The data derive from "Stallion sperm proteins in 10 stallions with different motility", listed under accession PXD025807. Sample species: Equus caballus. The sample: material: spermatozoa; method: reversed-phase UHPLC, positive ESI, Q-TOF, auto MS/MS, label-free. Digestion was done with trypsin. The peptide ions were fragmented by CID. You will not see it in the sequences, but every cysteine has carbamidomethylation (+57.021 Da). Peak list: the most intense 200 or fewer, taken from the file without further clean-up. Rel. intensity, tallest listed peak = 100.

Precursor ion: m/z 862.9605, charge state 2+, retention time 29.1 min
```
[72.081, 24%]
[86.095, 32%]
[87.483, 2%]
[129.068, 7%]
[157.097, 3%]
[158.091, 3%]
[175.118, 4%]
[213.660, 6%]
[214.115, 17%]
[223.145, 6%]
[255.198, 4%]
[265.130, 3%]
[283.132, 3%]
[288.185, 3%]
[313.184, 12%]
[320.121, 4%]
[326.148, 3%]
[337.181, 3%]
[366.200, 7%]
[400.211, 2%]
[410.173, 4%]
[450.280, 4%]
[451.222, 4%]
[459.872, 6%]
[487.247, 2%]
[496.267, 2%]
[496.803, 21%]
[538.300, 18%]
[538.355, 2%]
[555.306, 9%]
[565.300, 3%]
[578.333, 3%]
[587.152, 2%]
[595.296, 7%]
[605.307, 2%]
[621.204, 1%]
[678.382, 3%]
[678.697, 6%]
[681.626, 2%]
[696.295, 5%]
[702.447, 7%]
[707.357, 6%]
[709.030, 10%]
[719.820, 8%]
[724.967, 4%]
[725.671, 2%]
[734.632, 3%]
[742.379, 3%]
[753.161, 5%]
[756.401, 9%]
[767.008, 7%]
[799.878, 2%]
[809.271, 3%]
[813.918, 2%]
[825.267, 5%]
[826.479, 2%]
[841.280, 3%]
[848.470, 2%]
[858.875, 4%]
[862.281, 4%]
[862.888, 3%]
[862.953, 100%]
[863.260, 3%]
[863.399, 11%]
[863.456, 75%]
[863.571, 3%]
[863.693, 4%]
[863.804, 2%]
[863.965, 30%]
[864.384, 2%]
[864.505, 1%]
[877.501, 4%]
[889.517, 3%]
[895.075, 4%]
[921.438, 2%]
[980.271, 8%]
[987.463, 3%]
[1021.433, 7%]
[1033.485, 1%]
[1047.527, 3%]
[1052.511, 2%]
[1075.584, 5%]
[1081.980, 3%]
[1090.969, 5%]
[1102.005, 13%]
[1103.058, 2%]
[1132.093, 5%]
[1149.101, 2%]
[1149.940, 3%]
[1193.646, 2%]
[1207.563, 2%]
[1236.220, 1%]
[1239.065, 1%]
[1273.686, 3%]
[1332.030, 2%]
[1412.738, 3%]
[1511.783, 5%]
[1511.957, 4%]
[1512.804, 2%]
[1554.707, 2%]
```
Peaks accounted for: 72.08 is immonium V, 86.10 is immonium L/I, 158.09 is y(1)-NH3, 175.12 is y(1), 214.12 is b(2), 313.18 is b(3), 400.21 is b(4), 487.25 is b(5), 538.30 is y(8)(2+), 565.30 is y(4), 678.38 is y(5), 756.40 is y(12)(2+), 862.95 is parent(2+), 863.46 is parent(2+) isotope, 1047.53 is b(9), 1075.58 is y(8), 1273.69 is b(11), 1412.74 is y(11), 1511.78 is y(12)
Rank 1: VNVSSYIHFLLNYR (99%)
Mods: none | Chemical formula: C81H121N21O21 | Calculated monoisotopic mass: 1723.9046 Da | Matched intensity: 47% | Bond coverage: 9 of 13 | Source protein: High mobility group protein B4 (HMGB4, F6RR95) | Neutral mass: 1723.906 Da